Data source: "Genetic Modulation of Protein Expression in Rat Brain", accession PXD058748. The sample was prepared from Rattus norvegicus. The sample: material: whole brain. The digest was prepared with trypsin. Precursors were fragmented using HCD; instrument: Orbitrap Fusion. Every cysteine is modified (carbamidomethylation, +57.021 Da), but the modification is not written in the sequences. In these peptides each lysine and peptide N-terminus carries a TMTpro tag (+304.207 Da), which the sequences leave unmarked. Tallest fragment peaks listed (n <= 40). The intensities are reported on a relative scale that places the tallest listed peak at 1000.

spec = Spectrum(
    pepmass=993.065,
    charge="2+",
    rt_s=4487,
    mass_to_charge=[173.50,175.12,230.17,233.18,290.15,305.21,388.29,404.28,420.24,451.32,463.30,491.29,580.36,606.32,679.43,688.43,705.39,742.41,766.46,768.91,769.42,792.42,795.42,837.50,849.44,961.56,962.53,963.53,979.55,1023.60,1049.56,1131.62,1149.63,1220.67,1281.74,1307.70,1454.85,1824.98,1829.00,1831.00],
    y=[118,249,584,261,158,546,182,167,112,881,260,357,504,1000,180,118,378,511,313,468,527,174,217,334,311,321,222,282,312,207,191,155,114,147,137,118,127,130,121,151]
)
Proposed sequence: WDVSGISVASVEK 99%
Molecular formula: C77[13C]14H147N17[15N]4O27
Intensity explained: 50%
Stretches of unproven order: none
Annotated peaks: 451.32 is y1 | 580.36 is y2 | 679.43 is y3 | 766.46 is y4 | 837.50 is y5 | 1023.60 is y7 | 491.29 is b1 | 606.32 is b2 | 705.39 is b3 | 792.42 is b4 | 849.44 is b5 | 962.53 is b6 | 1049.56 is b7 | 463.30 is a1 | 305.21 is whole tag